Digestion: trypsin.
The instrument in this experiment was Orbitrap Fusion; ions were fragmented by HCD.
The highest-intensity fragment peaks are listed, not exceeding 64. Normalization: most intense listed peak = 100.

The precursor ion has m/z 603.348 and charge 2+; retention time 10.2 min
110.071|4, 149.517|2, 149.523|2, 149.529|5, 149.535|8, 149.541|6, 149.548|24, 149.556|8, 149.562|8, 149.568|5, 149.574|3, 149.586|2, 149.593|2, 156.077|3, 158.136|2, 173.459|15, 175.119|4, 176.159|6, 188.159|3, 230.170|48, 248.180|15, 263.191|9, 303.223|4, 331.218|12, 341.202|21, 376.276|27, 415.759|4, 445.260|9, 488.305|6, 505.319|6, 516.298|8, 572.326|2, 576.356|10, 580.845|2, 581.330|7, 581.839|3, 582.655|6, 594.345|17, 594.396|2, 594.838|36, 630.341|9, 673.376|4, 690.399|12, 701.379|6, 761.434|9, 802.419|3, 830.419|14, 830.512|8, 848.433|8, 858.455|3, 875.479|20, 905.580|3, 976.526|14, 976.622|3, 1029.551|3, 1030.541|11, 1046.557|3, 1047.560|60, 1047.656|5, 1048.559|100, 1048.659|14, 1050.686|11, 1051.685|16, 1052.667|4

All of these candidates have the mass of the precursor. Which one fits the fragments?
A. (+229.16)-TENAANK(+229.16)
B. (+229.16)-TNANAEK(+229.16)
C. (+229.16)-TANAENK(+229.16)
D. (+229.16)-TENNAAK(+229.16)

Option: B; peptide: (+229.16)-TNANAEK(+229.16).

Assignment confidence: near certain, 99%
Assigned peaks: y1 376.276 | y2 505.319 | y3 576.356 | y4 690.399 | y5 761.434 | y6 875.479 | b1 331.218 | b2 445.260 | b3 516.298 | b4 630.341 | b5 701.379 | b6 830.419 | y4-NH3 673.376 | y6-NH3 858.455 | a1 303.223 | a3 488.305 | prec-H2O++ 594.345 | prec-NH3++ 594.838 | intact tag 230.170